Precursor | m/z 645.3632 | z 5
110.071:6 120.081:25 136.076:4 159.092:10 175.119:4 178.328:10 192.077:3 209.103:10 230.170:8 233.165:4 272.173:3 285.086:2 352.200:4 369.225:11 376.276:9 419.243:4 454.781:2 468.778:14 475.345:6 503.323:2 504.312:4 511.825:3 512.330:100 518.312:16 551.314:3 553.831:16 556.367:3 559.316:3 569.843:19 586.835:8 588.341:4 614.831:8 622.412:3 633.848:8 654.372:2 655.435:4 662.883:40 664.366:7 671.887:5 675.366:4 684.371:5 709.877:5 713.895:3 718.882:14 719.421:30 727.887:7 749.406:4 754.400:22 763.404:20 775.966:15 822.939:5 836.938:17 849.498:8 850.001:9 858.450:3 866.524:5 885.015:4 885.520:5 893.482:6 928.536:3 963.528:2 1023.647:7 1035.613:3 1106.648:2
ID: AHGVDK(+229.16)VVAC(+57.02)TSAFLLWDPTK(+229.16)VPPR
Probability: 99%
Could also be: -
Modified residues: a TMT 6/10/11-plex tag on K6, carbamidomethylation on C10 and a TMT 6/10/11-plex tag on K21
Calculated mass: 3221.7789 Da
Matched intensity: 81%
Bond coverage: 17 of 24
Taxon: Homo sapiens
Peak labels:
110.071 6 immonium H
120.081 25 immonium F
136.076 4 n/a
159.092 10 immonium W
175.119 4 y1
178.328 10 n/a
192.077 3 n/a
209.103 10 b2
230.170 8 tag ion
233.165 4 n/a
272.173 3 y2
285.086 2 n/a
352.200 4 y3-NH3
369.225 11 y3
376.276 9 n/a
419.243 4 b6 2+
454.781 2 n/a
468.778 14 b7 2+
475.345 6 n/a
503.323 2 y7-H2O 2+
504.312 4 n/a
511.825 3 n/a
512.330 100 y7 2+
518.312 16 b8 2+
551.314 3 n/a
553.831 16 b9 2+
556.367 3 int. PTK(+229.16)
559.316 3 n/a
569.843 19 y8 2+
586.835 8 n/a
588.341 4 n/a
614.831 8 n/a
622.412 3 n/a
633.848 8 b10 2+
654.372 2 y9-NH3 2+
655.435 4 int. PTK(+229.16)V
662.883 40 y9 2+
664.366 7 n/a
671.887 5 n/a
675.366 4 b11-H2O 2+
684.371 5 b11 2+
709.877 5 n/a
713.895 3 n/a
718.882 14 b12-H2O 2+
719.421 30 y10 2+
727.887 7 b12 2+
749.406 4 n/a
754.400 22 b13-H2O 2+
763.404 20 b13 2+
775.966 15 y11 2+
822.939 5 n/a
836.938 17 b14 2+
849.498 8 y12 2+
850.001 9 y12 2+ isotope
858.450 3 n/a
866.524 5 n/a
885.015 4 y13 2+
885.520 5 y13 2+ isotope
893.482 6 b15 2+
928.536 3 y14 2+
963.528 2 n/a
1023.647 7 y7
1035.613 3 b8
1106.648 2 b9

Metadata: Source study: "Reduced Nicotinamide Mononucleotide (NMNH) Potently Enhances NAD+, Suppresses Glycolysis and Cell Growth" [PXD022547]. Sample organism: Homo sapiens. Sample conditions: material: cultured cells. The peptides result from digestion with trypsin. Spectra were recorded on Orbitrap Fusion Lumos using HCD fragmentation.